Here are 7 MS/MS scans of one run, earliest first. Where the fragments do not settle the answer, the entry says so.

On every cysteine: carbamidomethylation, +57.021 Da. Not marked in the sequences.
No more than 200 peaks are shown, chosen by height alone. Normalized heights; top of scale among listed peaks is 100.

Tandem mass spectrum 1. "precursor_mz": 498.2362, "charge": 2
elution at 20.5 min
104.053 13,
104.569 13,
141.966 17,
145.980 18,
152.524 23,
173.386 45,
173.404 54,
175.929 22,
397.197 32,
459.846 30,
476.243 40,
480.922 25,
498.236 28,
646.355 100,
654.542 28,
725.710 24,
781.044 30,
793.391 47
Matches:
#1 MAM[+15.9949]GLATER (90%)
Ion assignments: 104.05 is imm M | 397.20 is y7++ | 476.24 is y4 | 498.24 is parent++ | 646.36 is y6 | 793.39 is y7

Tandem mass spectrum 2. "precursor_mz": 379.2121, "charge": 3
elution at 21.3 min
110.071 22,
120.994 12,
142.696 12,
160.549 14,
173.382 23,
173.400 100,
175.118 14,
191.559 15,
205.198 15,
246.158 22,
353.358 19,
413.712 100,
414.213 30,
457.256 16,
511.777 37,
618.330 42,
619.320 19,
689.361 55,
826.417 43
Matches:
#1 LPVHAGDSLAR (99%)
Ion assignments: 110.07 is imm H | 175.12 is y1 | 246.16 is y2 | 413.71 is y8++ | 414.21 is y8++ isotope | 511.78 is y10++ | 618.33 is y6 | 689.36 is y7 | 826.42 is y8

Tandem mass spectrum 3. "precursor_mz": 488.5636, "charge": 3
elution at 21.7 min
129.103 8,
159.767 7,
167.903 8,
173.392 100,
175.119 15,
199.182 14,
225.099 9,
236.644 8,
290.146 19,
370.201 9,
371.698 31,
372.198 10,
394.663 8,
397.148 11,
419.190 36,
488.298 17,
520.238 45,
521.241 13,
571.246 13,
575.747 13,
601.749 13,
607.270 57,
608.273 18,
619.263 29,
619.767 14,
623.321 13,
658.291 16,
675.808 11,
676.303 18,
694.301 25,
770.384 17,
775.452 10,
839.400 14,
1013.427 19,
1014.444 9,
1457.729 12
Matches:
#1 LLSHGDFSSTEDR (99%)
Ion assignments: 175.12 is y1 | 199.18 is a2 | 225.10 is SH internal | 290.15 is y2 | 397.15 is SHGD internal | 419.19 is y3 | 520.24 is y4 | 521.24 is y4 isotope | 575.75 is y10++ | 607.27 is y5 | 608.27 is y5 isotope | 619.26 is y11++ | 619.77 is y11++ isotope | 623.32 is b6 | 675.81 is y12++ | 676.30 is y6-H2O | 694.30 is y6 | 770.38 is b7 | 839.40 is b8-H2O | 1013.43 is y9

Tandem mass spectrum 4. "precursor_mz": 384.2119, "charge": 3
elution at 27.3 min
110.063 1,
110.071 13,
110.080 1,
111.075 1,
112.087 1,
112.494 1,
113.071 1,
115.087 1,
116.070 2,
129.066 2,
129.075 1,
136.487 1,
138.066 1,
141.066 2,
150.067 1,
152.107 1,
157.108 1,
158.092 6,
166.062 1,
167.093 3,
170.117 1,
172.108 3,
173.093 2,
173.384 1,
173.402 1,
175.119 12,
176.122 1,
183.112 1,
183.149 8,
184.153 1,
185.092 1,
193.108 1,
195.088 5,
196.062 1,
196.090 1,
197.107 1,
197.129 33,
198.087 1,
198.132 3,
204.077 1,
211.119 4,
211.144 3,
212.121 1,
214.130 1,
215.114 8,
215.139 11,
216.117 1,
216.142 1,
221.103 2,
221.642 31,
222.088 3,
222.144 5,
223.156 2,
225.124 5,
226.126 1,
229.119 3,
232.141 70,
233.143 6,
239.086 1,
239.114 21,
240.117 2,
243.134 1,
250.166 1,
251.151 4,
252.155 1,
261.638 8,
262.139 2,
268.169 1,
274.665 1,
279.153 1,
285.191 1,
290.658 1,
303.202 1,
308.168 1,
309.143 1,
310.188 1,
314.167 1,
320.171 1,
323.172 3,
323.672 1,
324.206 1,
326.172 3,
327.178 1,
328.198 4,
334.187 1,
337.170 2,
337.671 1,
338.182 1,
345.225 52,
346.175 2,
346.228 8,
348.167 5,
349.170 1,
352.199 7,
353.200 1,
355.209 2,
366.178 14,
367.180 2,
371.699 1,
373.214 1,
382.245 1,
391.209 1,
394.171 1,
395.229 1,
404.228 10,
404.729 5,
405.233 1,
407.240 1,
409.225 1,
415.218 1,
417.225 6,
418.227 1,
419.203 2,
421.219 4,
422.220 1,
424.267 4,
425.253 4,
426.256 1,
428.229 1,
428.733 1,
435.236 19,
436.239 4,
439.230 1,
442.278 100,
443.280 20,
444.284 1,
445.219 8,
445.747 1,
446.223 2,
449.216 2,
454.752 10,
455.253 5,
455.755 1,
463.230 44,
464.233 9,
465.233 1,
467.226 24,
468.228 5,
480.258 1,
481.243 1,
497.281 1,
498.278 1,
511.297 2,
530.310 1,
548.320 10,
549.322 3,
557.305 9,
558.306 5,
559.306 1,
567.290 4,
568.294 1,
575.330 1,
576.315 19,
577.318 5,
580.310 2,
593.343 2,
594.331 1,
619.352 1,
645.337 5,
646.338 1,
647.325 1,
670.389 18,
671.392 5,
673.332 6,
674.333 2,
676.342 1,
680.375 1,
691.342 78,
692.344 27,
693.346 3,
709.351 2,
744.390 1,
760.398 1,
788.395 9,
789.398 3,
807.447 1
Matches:
#1 ELTHLDPLGR (99%)
Ion assignments: 110.07 is imm H | 111.08 is imm H isotope | 112.09 is imm R-NH3 | 157.11 is y1-H2O | 158.09 is y1-NH3 | 175.12 is y1 | 176.12 is y1 isotope | 183.15 is PL-CO internal | 184.15 is PL-CO internal isotope | 211.12 is TH-CO internal | 211.14 is PL internal | 212.12 is TH-CO internal isotope | 214.13 is y2-H2O | 215.11 is y2-NH3 | 215.14 is a2 | 216.12 is y2-NH3 isotope | 216.14 is a2 isotope | 221.10 is TH-H2O internal | 221.64 is y4++ | 222.14 is y4++ isotope | 223.16 is HL-CO internal | 225.12 is b2-H2O | 226.13 is b2-H2O isotope | 229.12 is LD internal | 232.14 is y2 | 233.14 is y2 isotope | 239.11 is TH internal | 240.12 is TH internal isotope | 243.13 is b2 | 251.15 is HL internal | 252.16 is HL internal isotope | 279.15 is y5++ | 326.17 is b3-H2O | 327.18 is b3-H2O isotope | 328.20 is y3-NH3 | 334.19 is LTH-H2O internal | 345.23 is y3 | 346.18 is b6-H2O++ | 346.23 is y3 isotope | 352.20 is LTH internal | 353.20 is LTH internal isotope | 366.18 is HLD internal | 367.18 is HLD internal isotope | 404.23 is y7++ | 404.73 is y7++ isotope | 405.23 is y7++ 2nd isotope | 424.27 is y4-H2O | 425.25 is y4-NH3 | 426.26 is y4-NH3 isotope | 442.28 is y4 | 443.28 is y4 isotope | 444.28 is y4 2nd isotope | 445.75 is y8-H2O++ | 454.75 is y8++ | 455.25 is y8++ isotope | 455.76 is y8++ 2nd isotope | 463.23 is b4-H2O | 464.23 is b4-H2O isotope | 465.23 is b4-H2O 2nd isotope | 467.23 is THLD internal | 468.23 is THLD internal isotope | 481.24 is b4 | 511.30 is y9++ | 557.31 is y5 | 558.31 is y5 isotope | 559.31 is y5 2nd isotope | 576.32 is b5-H2O | 577.32 is b5-H2O isotope | 594.33 is b5 | 670.39 is y6 | 671.39 is y6 isotope | 691.34 is b6-H2O | 692.34 is b6-H2O isotope | 693.35 is b6-H2O 2nd isotope | 709.35 is b6 | 788.40 is b7-H2O | 789.40 is b7-H2O isotope | 807.45 is y7

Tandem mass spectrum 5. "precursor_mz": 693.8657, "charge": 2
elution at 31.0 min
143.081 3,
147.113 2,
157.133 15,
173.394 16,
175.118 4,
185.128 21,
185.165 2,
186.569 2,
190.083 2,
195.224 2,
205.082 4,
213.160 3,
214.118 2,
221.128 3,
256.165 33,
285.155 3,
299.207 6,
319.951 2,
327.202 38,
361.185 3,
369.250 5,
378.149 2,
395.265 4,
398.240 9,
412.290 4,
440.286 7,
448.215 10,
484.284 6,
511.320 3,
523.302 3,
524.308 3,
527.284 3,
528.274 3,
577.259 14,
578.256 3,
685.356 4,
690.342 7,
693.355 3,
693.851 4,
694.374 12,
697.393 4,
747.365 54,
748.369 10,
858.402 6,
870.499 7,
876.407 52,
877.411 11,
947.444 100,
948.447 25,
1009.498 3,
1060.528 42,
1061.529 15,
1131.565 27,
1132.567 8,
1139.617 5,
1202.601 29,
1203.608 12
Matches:
#1 AIAALAEGIESGER (99%)
Ion assignments: 143.08 is AA internal | 157.13 is a2 | 175.12 is y1 | 185.13 is b2 | 256.17 is b3 | 299.21 is a4 | 327.20 is b4 | 361.19 is y3 | 369.25 is IAAL internal | 412.29 is a5 | 440.29 is b5 | 448.22 is y4 | 511.32 is b6 | 577.26 is y5 | 685.36 is parent-NH3++ | 690.34 is y6 | 697.39 is b8 | 747.37 is y7 | 748.37 is y7 isotope | 858.40 is y8-H2O | 876.41 is y8 | 877.41 is y8 isotope | 947.44 is y9 | 948.45 is y9 isotope | 1060.53 is y10 | 1061.53 is y10 isotope | 1131.57 is y11 | 1132.57 is y11 isotope | 1202.60 is y12 | 1203.61 is y12 isotope

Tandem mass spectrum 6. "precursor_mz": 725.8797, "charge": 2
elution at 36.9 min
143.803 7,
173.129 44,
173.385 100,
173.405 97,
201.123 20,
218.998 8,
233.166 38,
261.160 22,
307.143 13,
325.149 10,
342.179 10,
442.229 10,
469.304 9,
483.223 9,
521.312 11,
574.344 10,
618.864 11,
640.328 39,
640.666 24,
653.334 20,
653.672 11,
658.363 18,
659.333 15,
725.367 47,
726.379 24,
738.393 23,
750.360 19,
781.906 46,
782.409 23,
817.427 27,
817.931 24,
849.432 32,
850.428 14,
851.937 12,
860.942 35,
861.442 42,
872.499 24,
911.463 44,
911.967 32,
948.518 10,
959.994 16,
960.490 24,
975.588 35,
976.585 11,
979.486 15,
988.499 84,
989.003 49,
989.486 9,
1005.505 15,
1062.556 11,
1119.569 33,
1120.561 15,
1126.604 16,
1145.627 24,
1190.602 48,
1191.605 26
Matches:
#1 LFAGGGVVNWVM[+15.9949]GK (90%)
Ion assignments: 233.17 is a2 | 261.16 is b2 | 750.36 is y6 | 849.43 is y7 | 850.43 is y7 isotope | 948.52 is y8 | 988.50 is y9-NH3 | 1005.51 is y9 | 1062.56 is y10 | 1119.57 is y11 | 1126.60 is y12-CH4SO | 1190.60 is y12 | 1191.61 is y12 isotope

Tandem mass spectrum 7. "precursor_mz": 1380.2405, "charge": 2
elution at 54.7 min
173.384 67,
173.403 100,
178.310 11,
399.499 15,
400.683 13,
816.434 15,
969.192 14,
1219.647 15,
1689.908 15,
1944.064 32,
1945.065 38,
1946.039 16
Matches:
#1 EVAFAGAGLPSAVSAVLNDNVLTFLQR (60%)
Ion assignments: 816.43 is b9 | 1219.65 is y10 | 1944.06 is y18 | 1945.07 is y18 isotope

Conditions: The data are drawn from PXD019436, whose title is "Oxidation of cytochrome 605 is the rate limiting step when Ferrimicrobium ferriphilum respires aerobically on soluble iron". Species sampled: Ferrimicrobium acidiphilum DSM 19497. Cells lysed in 1% SDS with sonication, reduced with TCEP, alkylated with iodoacetamide, chloroform-methanol precipitated, trypsin digested, SepPak cleaned, basic reverse phase fractionated into 12 fractions; nano C18 LC on Orbitrap Fusion, DDA HCD. The sample: run type: fraction series; strain: DSM 19497; material: cells; fraction: basic reverse phase fraction 07. Protease used: trypsin. Note that the data were acquired on Orbitrap Fusion with HCD fragmentation.